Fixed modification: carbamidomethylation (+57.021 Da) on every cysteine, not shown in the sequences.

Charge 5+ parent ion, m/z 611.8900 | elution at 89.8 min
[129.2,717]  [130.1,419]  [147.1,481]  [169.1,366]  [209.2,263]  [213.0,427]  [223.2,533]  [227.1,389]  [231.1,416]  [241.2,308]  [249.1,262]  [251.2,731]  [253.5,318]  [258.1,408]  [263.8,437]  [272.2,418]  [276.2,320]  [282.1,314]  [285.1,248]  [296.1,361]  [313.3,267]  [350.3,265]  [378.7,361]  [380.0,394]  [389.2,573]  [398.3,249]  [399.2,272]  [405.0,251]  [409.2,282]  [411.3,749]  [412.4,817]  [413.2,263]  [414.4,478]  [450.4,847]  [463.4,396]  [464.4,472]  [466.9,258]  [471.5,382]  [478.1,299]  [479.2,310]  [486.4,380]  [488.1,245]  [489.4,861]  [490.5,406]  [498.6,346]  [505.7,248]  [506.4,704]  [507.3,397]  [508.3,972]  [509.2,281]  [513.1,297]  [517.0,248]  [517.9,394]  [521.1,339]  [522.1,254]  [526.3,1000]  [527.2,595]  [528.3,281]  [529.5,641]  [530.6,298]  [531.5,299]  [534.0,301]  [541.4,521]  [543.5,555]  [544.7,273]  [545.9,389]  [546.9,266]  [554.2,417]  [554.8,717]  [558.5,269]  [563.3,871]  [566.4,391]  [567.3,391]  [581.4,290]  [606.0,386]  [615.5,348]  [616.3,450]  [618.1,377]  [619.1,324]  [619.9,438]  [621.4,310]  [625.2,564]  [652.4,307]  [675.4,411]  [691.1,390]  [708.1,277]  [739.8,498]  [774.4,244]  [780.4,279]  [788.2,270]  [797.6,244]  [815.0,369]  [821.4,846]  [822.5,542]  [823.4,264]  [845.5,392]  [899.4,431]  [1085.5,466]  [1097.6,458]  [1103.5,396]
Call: EETKKEGDDAPES[+79.9663]PDIHFEPVVHLEK
Confidence: fairly confident, 95%
Also possible: none in contention
Mods: phosphorylation on S13; Precursor error: +9.0 ppm; Intensity explained: 19%; Cleavages seen: 13 of 25; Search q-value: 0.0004; Taxon: Saccharomyces cerevisiae; Neutral mass: 3054.414 Da
Labelled peaks: 147.1 = y1 +K, 276.2 = y2 +E, 389.2 = y3 +L, 526.3 = y4 +H, 625.2 = y5 +V, 313.3 = y5^2, 821.4 = y7 +PV, 1097.6 = y9 +FE, 780.4 = y13^2, 488.1 = b4, 616.3 = b5 +K, 517.0 = b9^2, 1103.5 = b10 +A, 797.6 = b14^2, 231.1 = a2, 774.4 = a7, 899.4 = b8-H2O or y23^3, 822.5 = y7+i

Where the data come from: Organism(s): Saccharomyces cerevisiae. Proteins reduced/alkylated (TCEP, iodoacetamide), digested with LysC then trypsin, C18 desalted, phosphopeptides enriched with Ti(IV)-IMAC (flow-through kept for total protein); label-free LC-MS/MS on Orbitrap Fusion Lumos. enzyme=trypsin. Recorded on Orbitrap Fusion Lumos. MS2 resolution: low (0.5 m/z tolerance).